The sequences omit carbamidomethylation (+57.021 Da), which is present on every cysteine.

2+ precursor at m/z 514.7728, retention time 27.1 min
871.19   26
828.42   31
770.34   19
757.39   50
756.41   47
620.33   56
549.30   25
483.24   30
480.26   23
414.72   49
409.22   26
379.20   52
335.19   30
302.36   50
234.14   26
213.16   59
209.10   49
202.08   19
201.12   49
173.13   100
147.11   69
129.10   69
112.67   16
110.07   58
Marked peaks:
ion	m/z
y1 +K	147.11
y2 +S	234.14
y3 +T	335.19
y5 +VD	549.30
y6 +A	620.33
y7 +H	757.39
y7(2+)	379.20
y8 +A	828.42
y8(2+)	414.72
b2 +SL	201.12
b4 +AH	409.22
b5 +A	480.26
y1-H2O	129.10
a2	173.13
int AH	209.10
H immonium	110.07
Ranking:
- SLAHAVDTSK | confident, 99%
PTMs: none; Monoisotopic mass: 1027.5298 Da; Precursor mass error: +1.2 ppm; Explained intensity: 74%; Cleavages seen: 7 of 9; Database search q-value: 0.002; Observed mass: 1027.531 Da; Specificity: one end was not made by the enzyme; Order not fixed by the main ion series: S1-L2, V6-D7

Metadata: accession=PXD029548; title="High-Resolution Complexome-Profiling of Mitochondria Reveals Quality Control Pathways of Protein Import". Biological source: Saccharomyces cerevisiae. Experimental condition: material: isolated mitochondria; extract: digitonin-solubilised protein complexes, blue native gel slice; fraction: gel slice 113. enzyme=trypsin. Analysis was carried out on Orbitrap Exploris 480.